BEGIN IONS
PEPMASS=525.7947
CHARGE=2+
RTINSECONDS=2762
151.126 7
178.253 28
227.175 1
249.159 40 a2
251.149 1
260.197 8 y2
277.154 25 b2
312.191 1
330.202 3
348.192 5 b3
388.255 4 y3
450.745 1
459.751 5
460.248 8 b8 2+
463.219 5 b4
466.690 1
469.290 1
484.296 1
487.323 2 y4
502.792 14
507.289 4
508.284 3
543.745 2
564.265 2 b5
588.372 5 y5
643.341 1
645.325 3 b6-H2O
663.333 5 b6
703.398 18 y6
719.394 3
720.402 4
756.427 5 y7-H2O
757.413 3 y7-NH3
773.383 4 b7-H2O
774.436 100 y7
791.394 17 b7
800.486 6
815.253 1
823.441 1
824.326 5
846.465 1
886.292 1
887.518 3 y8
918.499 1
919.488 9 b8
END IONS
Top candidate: YLADTVQKL
Probability: 99%
Formula: C48H79N11O15 | Calculated monoisotopic mass: 1049.5757 Da | Mass error: -0.8 ppm | Share of listed intensity explained: 73% | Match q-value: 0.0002

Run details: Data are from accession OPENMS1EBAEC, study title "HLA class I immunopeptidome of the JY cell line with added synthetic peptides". The sample under study is from Homo sapiens. Enzyme: none (no digestion step). Fragmented using CID.